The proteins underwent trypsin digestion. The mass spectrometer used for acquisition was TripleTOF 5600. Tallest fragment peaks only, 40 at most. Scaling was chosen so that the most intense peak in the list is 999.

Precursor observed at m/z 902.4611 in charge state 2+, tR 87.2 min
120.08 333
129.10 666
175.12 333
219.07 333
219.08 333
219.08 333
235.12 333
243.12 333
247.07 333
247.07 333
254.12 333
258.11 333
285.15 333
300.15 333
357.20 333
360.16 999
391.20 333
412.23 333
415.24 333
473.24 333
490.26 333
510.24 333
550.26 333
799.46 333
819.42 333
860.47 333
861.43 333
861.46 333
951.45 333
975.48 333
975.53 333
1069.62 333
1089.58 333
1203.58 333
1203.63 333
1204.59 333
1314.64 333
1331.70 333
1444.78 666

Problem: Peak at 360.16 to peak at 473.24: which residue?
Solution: The spacing of 113.08 matches leucine or isoleucine (L/I), whose residue mass is 113.08.

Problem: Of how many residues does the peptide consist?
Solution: Residue count: 15.

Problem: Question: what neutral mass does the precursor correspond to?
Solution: 1802.908 Da. Working: subtract the proton mass 1.00728 from the m/z, then multiply by 2.

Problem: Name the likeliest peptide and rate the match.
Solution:
1. DMLLQDLDLEQVTDR [firm]

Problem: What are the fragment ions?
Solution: 360.16 -> b3+; 175.12 -> y1+; 247.07 -> b2+; 473.24 -> b4+; 490.26 -> y4+; 975.48 -> y8+; 1203.58 -> y10+; 1204.59 -> y10+ isotope; 1314.64 -> b11+

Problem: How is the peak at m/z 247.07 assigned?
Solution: m/z 247.07 is identified as b2+, representing the first 2 residues (DM), charge 1+.

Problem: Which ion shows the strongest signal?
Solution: Ion b3+ is the peak at m/z 360.16: the first 3 residues (DML), charge 1+.

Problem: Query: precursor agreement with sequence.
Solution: The computed m/z is 902.4433; the error is therefore +19.7 ppm.